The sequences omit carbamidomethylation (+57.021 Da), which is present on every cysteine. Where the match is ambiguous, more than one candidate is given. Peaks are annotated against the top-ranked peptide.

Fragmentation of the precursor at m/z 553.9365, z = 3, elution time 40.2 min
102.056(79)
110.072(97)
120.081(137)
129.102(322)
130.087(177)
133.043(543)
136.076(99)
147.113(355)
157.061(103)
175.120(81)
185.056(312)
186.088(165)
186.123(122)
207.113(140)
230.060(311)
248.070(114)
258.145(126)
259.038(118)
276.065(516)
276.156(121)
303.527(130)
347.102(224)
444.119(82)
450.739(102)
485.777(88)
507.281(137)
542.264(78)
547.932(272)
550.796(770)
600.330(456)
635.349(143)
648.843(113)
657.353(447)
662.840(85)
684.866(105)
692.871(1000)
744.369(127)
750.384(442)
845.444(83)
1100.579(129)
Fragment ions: imm E (102.056), y1-18 (129.102), y1-17 (130.087), a1 (133.043), y1 (147.113), internal AN (186.088), a2 (248.070), y2-18 (258.145), b2 (276.065), y2 (276.156), b3 (347.102), b4-17 (444.119), y7^2 (450.739), y8^2 (507.281), p-18^3 (547.932), y9^2 (550.796), y10^2 (600.330), y11-17^2 (648.843), y11^2 (657.353), y12^2 (692.871), y6 (744.369), y13^2 (750.384), y9 (1100.579)
Peptide matches: {"CDANVSIRPWGQEK": 0.99}
Modified residues: only the fixed ones; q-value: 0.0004; Protein match: Aspartyl/glutamyl-tRNA(Asn/Gln) amidotransferase subunit B (gatB, A0ABT6TKZ9); Precursor neutral mass: 1658.788 Da; Order not shown by the fragments: P9-Q12

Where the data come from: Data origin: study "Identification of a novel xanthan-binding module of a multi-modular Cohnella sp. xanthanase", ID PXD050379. Species: Cohnella sp. Sample conditions: strain: 56 VKM B-36720; genome: JAZDQE000000000; material: culture supernatant (secretome); extract: in-gel tryptic digest. Digestion of the proteins employed trypsin. Spectra were recorded on Q Exactive HF using HCD fragmentation.